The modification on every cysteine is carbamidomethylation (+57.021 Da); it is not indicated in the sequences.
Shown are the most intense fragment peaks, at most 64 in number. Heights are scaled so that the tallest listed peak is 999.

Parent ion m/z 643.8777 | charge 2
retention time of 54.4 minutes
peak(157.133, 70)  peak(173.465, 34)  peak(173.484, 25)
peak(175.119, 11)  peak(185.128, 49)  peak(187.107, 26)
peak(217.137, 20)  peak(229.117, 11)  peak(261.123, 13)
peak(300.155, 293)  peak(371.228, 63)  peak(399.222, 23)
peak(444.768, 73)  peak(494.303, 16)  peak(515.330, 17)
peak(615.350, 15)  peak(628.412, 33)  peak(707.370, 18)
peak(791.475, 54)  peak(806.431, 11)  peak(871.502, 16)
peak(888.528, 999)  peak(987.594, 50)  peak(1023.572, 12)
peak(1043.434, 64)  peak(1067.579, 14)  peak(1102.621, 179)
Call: AIDVPYLQLVR - 0.99
Mods: none
Theoretical neutral mass: 1285.7394 Da
Explained intensity: 90%
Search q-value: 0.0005
Explained peaks: a2 157.133, y1 175.119, b2 185.128, int ID 229.117, int PY 261.123, b3 300.155, a4 371.228, b4 399.222, y7(2+) 444.768, y8(2+) 494.303, y4 515.330, int PYLQL 615.350, y5 628.412, y6 791.475, y7-17 871.502, y7 888.528, y8 987.594, y9 1102.621

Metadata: Source species: Schizosaccharomyces japonicus. Sample details: material: vegetative cells; genotype: parental strain (untagged); treatment: no bait (parental control); extract: streptavidin enrichment of biotinylated proteins. The proteins were cleaved with trypsin. Data were collected with HCD fragmentation on Orbitrap Fusion.